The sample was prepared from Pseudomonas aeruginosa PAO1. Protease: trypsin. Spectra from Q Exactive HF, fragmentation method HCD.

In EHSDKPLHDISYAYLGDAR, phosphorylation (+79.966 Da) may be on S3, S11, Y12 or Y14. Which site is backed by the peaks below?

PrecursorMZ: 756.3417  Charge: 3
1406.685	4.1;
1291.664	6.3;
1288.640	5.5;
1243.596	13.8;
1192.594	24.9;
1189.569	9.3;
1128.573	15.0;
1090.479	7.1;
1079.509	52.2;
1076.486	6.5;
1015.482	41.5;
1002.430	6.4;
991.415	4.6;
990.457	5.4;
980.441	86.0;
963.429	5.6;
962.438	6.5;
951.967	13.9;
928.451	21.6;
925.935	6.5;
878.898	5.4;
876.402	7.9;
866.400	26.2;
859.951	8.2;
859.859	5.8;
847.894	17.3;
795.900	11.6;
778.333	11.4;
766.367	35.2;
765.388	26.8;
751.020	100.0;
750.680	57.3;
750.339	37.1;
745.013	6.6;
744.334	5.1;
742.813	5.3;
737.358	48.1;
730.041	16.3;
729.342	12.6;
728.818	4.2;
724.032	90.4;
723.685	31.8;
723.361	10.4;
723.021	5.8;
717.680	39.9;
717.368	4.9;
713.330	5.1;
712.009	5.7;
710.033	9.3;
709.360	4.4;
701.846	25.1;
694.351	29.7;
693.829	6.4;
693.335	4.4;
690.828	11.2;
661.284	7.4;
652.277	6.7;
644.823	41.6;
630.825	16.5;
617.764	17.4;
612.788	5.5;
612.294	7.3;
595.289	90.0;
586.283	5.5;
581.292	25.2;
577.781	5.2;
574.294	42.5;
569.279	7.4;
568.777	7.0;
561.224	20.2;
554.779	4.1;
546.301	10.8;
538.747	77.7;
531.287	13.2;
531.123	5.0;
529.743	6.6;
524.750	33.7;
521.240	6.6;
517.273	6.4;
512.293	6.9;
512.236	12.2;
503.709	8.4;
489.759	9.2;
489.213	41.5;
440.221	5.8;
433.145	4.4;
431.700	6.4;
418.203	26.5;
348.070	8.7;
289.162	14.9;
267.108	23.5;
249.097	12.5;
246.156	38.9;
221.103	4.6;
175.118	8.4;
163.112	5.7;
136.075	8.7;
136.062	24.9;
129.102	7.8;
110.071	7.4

The signal assigned to y9 at 1015.482, y10 at 1128.573 and y11 at 1243.596 is compatible with S3 and not with S11. It is S3, and not Y12, that fits y8 at 928.451, y9 at 1015.482 and y10 at 1128.573. Localization to S3 is in line with y6 at 694.351, y7 at 765.388 and y9 at 1015.482; localization to Y14 is not. EHS[Phospho]DKPLHDISYAYLGDAR, modified at S3.

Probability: 0.99
Annotated peaks: 751.020 -> prec-H2O^3 13C2, 750.680 -> prec-H2O^3 13C, 1015.482 -> y9, 246.156 -> y2, 750.339 -> prec-H2O^3, 723.685 -> prec-H3PO4^3, 694.351 -> y6, 765.388 -> y7, 418.203 -> y4, 267.108 -> b2, 928.451 -> y8, 561.224 -> b9-H2O^2, 617.764 -> b10-H2O^2, 1128.573 -> y10, 951.967 -> y17-H3PO4^2, 1243.596 -> y11, 531.287 -> y5, 249.097 -> b2-H2O, 795.900 -> y14^2, 778.333 -> b13-H2O^2, 690.828 -> y12^2, 136.075 -> Y immonium, 175.118 -> y1, 503.709 -> b8-H2O^2, 859.951 -> y15^2, 110.071 -> H immonium, 661.284 -> b11-H2O^2, 521.240 -> b9-H3PO4^2, 962.438 -> b17-H3PO4^2, 1002.430 -> b17-H2O^2, 859.859 -> b14-H2O^2, 742.813 -> b12-H2O^2, 577.781 -> b10-H3PO4^2, 713.330 -> y18^3, 531.123 -> b4-H2O